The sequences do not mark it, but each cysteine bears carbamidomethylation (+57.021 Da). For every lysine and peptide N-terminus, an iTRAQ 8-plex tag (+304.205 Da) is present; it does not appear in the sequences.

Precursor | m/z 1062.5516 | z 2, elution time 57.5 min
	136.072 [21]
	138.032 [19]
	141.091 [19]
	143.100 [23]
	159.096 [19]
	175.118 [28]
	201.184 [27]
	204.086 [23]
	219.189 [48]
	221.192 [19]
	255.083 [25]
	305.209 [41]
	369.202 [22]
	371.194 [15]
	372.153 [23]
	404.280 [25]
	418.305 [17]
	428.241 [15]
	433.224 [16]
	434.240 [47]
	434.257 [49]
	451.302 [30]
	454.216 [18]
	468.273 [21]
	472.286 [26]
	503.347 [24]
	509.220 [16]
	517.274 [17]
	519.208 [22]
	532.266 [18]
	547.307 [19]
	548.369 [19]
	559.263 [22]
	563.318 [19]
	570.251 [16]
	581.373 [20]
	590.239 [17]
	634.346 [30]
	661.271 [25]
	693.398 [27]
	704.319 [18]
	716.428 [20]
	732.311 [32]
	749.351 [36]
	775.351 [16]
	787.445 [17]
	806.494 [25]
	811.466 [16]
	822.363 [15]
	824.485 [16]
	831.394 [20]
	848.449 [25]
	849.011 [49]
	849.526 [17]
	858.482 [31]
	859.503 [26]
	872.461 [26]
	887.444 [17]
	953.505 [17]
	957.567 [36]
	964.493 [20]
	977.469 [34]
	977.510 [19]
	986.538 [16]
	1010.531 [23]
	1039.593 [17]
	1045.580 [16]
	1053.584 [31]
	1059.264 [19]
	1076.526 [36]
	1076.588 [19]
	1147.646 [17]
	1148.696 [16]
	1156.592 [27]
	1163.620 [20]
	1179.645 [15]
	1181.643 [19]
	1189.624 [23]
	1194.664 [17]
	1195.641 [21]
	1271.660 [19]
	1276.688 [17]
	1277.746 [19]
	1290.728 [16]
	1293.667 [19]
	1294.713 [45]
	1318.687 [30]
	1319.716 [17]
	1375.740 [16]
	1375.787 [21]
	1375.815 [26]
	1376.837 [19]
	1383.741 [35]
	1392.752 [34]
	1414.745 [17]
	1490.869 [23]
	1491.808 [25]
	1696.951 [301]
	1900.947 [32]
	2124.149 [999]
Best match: EEADVEVLEILELYR
Match confidence: strong
Modifications: only the fixed ones
Formula: C88[13C]7H154N21[15N]O32
Precursor mass error: -19.7 ppm
Source protein: proline--tRNA ligase (Ahy_A06g027203, A0A445CMW9)
Protein positions: 193-207
Protein's organism: Arachis hypogaea
Labelled peaks: 175.118 -> y1 | 434.240 -> y3-17 | 434.257 -> b1 | 634.346 -> b3 | 693.398 -> y5 | 749.351 -> b4 | 977.469 -> b6 | 1053.584 -> parent-18(2+) | 1076.526 -> b7 | 1189.624 -> b8 | 1318.687 -> b9 | 1375.787 -> y11 | 2124.149 -> parent

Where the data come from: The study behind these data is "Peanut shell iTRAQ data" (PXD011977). The analysed material came from Arachis hypogaea. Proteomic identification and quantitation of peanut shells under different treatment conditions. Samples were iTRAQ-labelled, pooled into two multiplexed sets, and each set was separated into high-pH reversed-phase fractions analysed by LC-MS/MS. The sample: run type: fraction series; material: shell; extract: high-pH reversed-phase peptide fraction; itraq channels: mixed treatment conditions. Proteolysis: trypsin. Spectra were acquired on TripleTOF 5600.